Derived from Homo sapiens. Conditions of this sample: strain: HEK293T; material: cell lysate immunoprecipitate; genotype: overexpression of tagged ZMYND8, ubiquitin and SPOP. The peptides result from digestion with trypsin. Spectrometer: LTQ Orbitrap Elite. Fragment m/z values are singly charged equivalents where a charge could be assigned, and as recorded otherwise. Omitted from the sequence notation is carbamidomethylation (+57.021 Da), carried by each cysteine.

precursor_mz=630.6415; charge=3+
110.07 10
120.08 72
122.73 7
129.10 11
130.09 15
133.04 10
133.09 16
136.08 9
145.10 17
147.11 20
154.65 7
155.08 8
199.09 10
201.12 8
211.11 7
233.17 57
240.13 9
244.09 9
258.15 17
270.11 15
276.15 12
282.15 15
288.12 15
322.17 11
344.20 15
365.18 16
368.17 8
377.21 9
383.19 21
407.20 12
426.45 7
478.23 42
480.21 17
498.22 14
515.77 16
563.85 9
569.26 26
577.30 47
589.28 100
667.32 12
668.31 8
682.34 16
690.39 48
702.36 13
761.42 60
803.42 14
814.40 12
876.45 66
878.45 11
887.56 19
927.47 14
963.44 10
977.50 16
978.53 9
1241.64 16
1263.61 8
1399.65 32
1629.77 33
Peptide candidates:
#1 LFT[-18.0106]FHADICTLPDTEK - weak
#2 LFTFHAD[-18.0106]ICTLPDTEK - very weak
These differ only in where the modification sits.
From protein: Albumin (ALB, P02769)
Peak annotations, taking the likeliest candidate:
y5	589.28
imm. F	120.08
a2	233.17
y14	1629.77
y12	1399.65
y1	147.11
y2-H2O	258.15
y1-NH3	130.09
b3	344.20
b8	927.47
y7	803.42
y6	702.36
b7	814.40
y2	276.15
y1-H2O	129.10
y8	963.44
imm. H	110.07
imm. C(cam)	133.04
y3	377.21
int(T[-18.0106]FH)	368.17